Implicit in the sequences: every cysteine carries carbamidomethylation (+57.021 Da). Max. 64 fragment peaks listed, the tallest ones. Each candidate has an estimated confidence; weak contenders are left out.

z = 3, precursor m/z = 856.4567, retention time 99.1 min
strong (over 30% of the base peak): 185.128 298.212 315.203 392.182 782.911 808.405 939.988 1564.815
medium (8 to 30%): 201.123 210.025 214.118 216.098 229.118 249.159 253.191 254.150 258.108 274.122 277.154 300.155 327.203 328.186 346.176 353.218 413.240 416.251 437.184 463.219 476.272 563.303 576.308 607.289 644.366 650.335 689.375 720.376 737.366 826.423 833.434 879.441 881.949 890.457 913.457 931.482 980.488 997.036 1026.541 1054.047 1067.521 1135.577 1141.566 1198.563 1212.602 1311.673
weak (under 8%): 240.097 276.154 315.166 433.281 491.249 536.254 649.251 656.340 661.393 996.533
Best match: LALYDIVNTPGVVADISHICTPAK (confidence 0.99)
Modifications: only the fixed ones | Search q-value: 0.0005 | From protein: Malate dehydrogenase (PLOB_00047533, A0ABN8PVY9) | Taxon: Porites lobata | Residues the ladder does not order: L1-A2, I6-V7, P10-V12, H18-C20, P22-K24
Peak assignments: 782.911 (y(15)(2+)); 185.128 (b(2)); 1564.815 (y(15)); 392.182 (internal LYD); 298.212 (b(3)); 315.203 (y(3)); 1311.673 (y(12)); 1212.602 (y(11)); 274.122 (internal IC); 576.308 (b(5)); 890.457 (y(17)(2+)); 833.434 (y(16)(2+)); 1054.047 (y(20)(2+)); 913.457 (y(8)); 463.219 (internal ALYD); 931.482 (b(18)-NH3(2+)); 881.949 (y(17)-NH3(2+)); 1141.566 (y(10)); 249.159 (internal LY-CO); 214.118 (internal VN); 1026.541 (y(9)); 216.098 (internal NT); 254.150 (internal PGV); 353.218 (internal PGVV); 1135.577 (y(21)(2+)); 416.251 (y(4)); 229.118 (internal DI); 328.186 (internal DIV); 277.154 (internal LY); 826.423 (y(7)); 201.123 (y(2)-NH3); 327.203 (internal IVN); 300.155 (internal ADI); 491.249 (internal YDIV); 656.340 (y(12)(2+)); 315.166 (internal VNT)

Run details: The biological material was derived from Porites lobata. Sample conditions: material: coral fragment; extract: host S9 post-mitochondrial protein fraction, tryptic digest. Protease used: trypsin. Which instrument and fragmentation? Q Exactive and HCD.